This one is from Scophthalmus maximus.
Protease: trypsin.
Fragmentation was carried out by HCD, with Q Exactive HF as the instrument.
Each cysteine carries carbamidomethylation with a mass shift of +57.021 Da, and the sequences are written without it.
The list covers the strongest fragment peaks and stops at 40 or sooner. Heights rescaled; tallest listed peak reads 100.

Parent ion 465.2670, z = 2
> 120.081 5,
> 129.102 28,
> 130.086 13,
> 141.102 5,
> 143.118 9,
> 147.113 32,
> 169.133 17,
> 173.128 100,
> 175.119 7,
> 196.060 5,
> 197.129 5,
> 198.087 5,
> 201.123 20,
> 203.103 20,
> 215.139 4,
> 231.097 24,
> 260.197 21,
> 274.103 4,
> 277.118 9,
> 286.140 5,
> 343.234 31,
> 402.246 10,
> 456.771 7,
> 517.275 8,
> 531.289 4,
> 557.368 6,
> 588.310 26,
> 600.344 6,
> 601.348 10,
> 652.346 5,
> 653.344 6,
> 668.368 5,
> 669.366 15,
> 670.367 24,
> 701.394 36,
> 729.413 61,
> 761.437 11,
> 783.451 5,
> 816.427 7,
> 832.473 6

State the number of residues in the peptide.
A total of 9 residues.

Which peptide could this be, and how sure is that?
TVGDTLPVK 0.98

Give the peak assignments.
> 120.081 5 ?,
> 129.102 28 y1-H2O,
> 130.086 13 y1-NH3,
> 141.102 5 ?,
> 143.118 9 ?,
> 147.113 32 y1,
> 169.133 17 PV-CO internal,
> 173.128 100 a2,
> 175.119 7 ?,
> 196.060 5 ?,
> 197.129 5 PV internal,
> 198.087 5 ?,
> 201.123 20 b2,
> 203.103 20 ?,
> 215.139 4 TL internal,
> 231.097 24 ?,
> 260.197 21 ?,
> 274.103 4 GDT internal,
> 277.118 9 ?,
> 286.140 5 ?,
> 343.234 31 y3,
> 402.246 10 ?,
> 456.771 7 ?,
> 517.275 8 ?,
> 531.289 4 ?,
> 557.368 6 y5,
> 588.310 26 ?,
> 600.344 6 ?,
> 601.348 10 ?,
> 652.346 5 ?,
> 653.344 6 ?,
> 668.368 5 ?,
> 669.366 15 ?,
> 670.367 24 ?,
> 701.394 36 ?,
> 729.413 61 y7,
> 761.437 11 ?,
> 783.451 5 ?,
> 816.427 7 ?,
> 832.473 6 ?
Looks chimeric with: TEIADLNR/2 at m/z 466.25, with y1 = 175.119 | b2 = 231.097 | y3 = 402.246 | y4 = 517.275 | y5 = 588.310 | y6 = 701.394